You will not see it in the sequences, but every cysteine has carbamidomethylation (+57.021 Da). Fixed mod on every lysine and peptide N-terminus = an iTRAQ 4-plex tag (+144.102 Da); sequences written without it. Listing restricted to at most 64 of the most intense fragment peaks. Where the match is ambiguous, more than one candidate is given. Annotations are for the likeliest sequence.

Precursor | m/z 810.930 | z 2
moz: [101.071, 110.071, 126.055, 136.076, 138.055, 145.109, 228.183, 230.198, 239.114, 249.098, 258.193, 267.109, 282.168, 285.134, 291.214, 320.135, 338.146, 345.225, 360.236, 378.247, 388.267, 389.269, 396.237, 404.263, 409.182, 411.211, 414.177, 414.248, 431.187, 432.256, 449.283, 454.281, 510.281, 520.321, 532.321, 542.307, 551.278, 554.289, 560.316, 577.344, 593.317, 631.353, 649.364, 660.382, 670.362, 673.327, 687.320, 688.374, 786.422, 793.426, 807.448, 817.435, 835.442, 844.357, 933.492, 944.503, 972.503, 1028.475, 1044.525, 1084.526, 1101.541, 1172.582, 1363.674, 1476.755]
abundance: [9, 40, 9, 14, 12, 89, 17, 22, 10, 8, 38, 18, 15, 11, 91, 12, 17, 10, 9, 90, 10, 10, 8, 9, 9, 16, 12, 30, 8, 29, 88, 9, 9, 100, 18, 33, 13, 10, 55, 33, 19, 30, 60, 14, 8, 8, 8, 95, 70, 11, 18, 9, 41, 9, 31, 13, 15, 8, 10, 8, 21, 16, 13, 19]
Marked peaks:
ion	m/z
y1 +K	291.214
y2 +S	378.247
y3 +A	449.283
y4 +A	520.321
y5 +E	649.364
y6 +H	786.422
y7 +F	933.492
y11	1363.674
b1 +L	258.193
b2 +S	345.225
b3 +S	432.256
b4 +Q	560.316
b5 +Q	688.374
b6 +F	835.442
b7 +H	972.503
b8 +E	1101.541
b8^2	551.278
b9 +A	1172.582
y2-18	360.236
y5-18	631.353
y8-17	1044.525
b3-18	414.248
b4-18	542.307
b5-18	670.362
b6-18	817.435
b8-17	1084.526
a1	230.198
a3	404.263
a4	532.321
a5	660.382
a6	807.448
a7	944.503
internal HE-28	239.114
internal HE-18	249.098
internal HE	267.109
internal FH	285.134
internal HEA-18	320.135
internal HEA	338.146
internal HEAA	409.182
internal FHE	414.177
internal SSQQ	431.187
imm Q	101.071
imm H	110.071
tag ion	145.109
Sequence: LSSQQFHEAASK
Certainty: confident, 99%
PTMs: only the fixed ones; Monoisotopic mass: 1619.8511 Da; Cleavages seen: 11 of 11; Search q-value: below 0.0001; Organism: Mus musculus; Measured neutral mass: 1619.845 Da; Order not shown by the fragments: none

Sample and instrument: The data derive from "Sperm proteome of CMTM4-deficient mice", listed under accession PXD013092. Biological source: Mus musculus. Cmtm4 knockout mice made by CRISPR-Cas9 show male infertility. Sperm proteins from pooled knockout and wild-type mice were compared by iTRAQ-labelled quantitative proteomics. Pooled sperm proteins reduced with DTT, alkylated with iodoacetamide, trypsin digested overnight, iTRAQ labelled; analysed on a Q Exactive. Conditions of this sample: material: sperm; itraq mix: Cmtm4 knockout and wild type. enzyme=trypsin. Instrument: Q Exactive.